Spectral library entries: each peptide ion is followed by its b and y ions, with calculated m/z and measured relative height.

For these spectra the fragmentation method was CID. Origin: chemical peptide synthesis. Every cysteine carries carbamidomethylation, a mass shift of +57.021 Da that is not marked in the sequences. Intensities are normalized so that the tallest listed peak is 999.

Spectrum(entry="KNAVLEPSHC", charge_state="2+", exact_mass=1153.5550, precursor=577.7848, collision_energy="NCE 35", peakList=[(500.19,999,"y(4)+"),(1026.47,583,"y(9)+"),(655.38,547,"b(6)+"),(742.32,522,"y(6)+"),(488.76,343,"b(9)++"),(629.23,239,"y(5)+"),(912.42,237,"y(8)+"),(976.52,223,"b(9)+"),(526.33,212,"b(5)+"),(841.39,201,"y(7)+"),(839.46,170,"b(8)+"),(316.11,163,"y(2)+"),(413.25,144,"b(4)+"),(179.05,69,"y(1)+"),(243.15,63,"b(2)+"),(403.14,34,"y(3)+"),(752.43,29,"b(7)+"),(314.18,28,"b(3)+"),(513.74,15,"y(9)++"),(315.12,5,"y(5)++"),(456.72,5,"y(8)++"),(421.20,3,"y(7)++"),(420.23,1,"b(8)++"),(328.19,1,"b(6)++")])

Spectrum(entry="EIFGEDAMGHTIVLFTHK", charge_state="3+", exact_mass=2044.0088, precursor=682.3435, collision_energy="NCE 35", peakList=[(901.95,999,"y(16)++"),(735.38,677,"y(13)++"),(744.44,233,"y(6)+"),(799.90,182,"y(14)++"),(576.83,176,"y(10)++"),(642.35,166,"y(11)++"),(645.37,80,"y(5)+"),(532.29,54,"y(4)+"),(429.27,46,"y(7)++"),(651.30,44,"b(12)++"),(243.13,34,"b(2)+"),(548.32,26,"y(9)++"),(857.52,23,"y(7)+"),(1283.69,22,"y(11)+"),(1152.65,21,"y(10)+"),(958.49,18,"y(17)++"),(958.57,18,"y(8)+"),(949.96,15,"b(17)++"),(385.22,12,"y(3)+"),(594.75,10,"b(11)++"),(757.37,10,"b(14)++"),(700.83,9,"b(13)++"),(390.20,9,"b(3)+"),(762.33,8,"b(7)+"),(479.79,8,"y(8)++"),(323.19,8,"y(5)++"),(1087.45,7,"b(10)+"),(544.23,5,"b(10)++"),(691.29,4,"b(6)+"),(881.43,4,"b(16)++"),(1188.50,4,"b(11)+"),(284.17,4,"y(2)+"),(1095.63,3,"y(9)+"),(677.87,2,"y(12)++"),(447.22,2,"b(4)+"),(1354.73,1,"y(12)+"),(1513.74,1,"b(14)+"),(1301.58,1,"b(12)+")])

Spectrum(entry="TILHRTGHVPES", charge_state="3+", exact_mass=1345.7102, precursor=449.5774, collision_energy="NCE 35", peakList=[(566.80,999,"y(10)++"),(621.34,637,"b(11)++"),(621.38,637,"b(5)+"),(508.29,533,"b(9)++"),(332.15,211,"y(3)+"),(458.76,132,"b(8)++"),(431.21,108,"y(4)+"),(510.25,97,"y(9)++"),(215.14,93,"b(2)+"),(556.82,42,"b(10)++"),(623.34,33,"y(11)++"),(390.23,20,"b(7)++"),(328.22,15,"b(3)+"),(311.20,12,"b(5)++"),(363.67,9,"y(7)++"),(235.09,9,"y(2)+"),(779.45,8,"b(7)+"),(916.51,8,"b(8)+"),(465.28,7,"b(4)+"),(726.34,7,"y(7)+"),(1015.58,7,"b(9)+"),(568.27,6,"y(5)+"),(625.29,6,"y(6)+"),(313.15,5,"y(6)++"),(722.43,5,"b(6)+"),(882.44,2,"y(8)+"),(233.14,2,"b(4)++")])

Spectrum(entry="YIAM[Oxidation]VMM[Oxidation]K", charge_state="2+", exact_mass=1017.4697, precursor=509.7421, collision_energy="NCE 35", peakList=[(742.33,999,"y(6)+"),(425.19,481,"y(3)+"),(277.15,214,"b(2)+"),(872.37,179,"b(7)+"),(495.23,139,"b(4)+"),(671.29,108,"y(5)+"),(371.67,107,"y(6)++"),(524.26,63,"y(4)+"),(294.15,54,"y(2)+"),(594.30,49,"b(5)+"),(348.19,43,"b(3)+"),(855.41,43,"y(7)+"),(725.34,41,"b(6)+"),(428.21,35,"y(7)++"),(147.11,24,"y(1)+"),(336.15,12,"y(5)++")])

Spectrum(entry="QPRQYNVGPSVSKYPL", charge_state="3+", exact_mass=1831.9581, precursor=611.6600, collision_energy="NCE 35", peakList=[(445.75,999,"y(8)++"),(802.91,788,"b(14)++"),(474.26,486,"y(9)++"),(229.15,422,"y(2)+"),(890.50,380,"y(8)+"),(793.45,331,"y(7)+"),(392.22,283,"y(3)+"),(947.52,264,"y(9)+"),(943.47,257,"b(8)+"),(472.24,236,"b(8)++"),(523.80,224,"y(10)++"),(886.45,220,"b(7)+"),(706.41,145,"y(6)+"),(520.31,140,"y(4)+"),(721.38,125,"b(13)++"),(443.73,120,"b(7)++"),(564.28,108,"b(10)++"),(787.38,105,"b(6)+"),(580.82,87,"y(11)++"),(851.44,79,"b(15)++"),(657.33,67,"b(12)++"),(662.35,61,"y(12)++"),(394.20,56,"b(6)++"),(510.28,46,"b(4)+"),(726.38,34,"y(13)++"),(382.22,23,"b(3)+"),(673.34,22,"b(5)+"),(226.12,21,"b(2)+"),(397.23,16,"y(7)++"),(353.71,16,"y(6)++"),(1046.59,13,"y(10)+"),(607.34,12,"y(5)+"),(337.17,7,"b(5)++"),(304.18,4,"y(5)++"),(1226.63,3,"b(11)+"),(1127.56,3,"b(10)+"),(613.82,2,"b(11)++"),(1160.63,1,"y(11)+"),(1040.53,1,"b(9)+"),(1323.69,1,"y(12)+")])

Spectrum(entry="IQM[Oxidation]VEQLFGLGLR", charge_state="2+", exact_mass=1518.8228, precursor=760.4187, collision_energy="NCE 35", peakList=[(515.33,999,"y(5)+"),(662.40,748,"y(6)+"),(1175.61,611,"b(10)+"),(1278.69,570,"y(11)+"),(1005.51,569,"b(8)+"),(345.22,552,"y(3)+"),(1032.58,512,"y(9)+"),(858.44,457,"b(7)+"),(903.54,411,"y(8)+"),(1131.65,401,"y(10)+"),(775.48,346,"y(7)+"),(639.85,300,"y(11)++"),(703.88,197,"y(12)++"),(458.31,181,"y(4)+"),(745.35,179,"b(6)+"),(617.30,175,"b(5)+"),(1062.53,154,"b(9)+"),(389.19,149,"b(3)+"),(1345.72,137,"b(12)+"),(488.25,135,"b(4)+"),(242.15,114,"b(2)+"),(1232.63,111,"b(11)+"),(288.20,65,"y(2)+"),(566.33,3,"y(10)++"),(452.27,1,"y(8)++"),(388.24,1,"y(7)++")])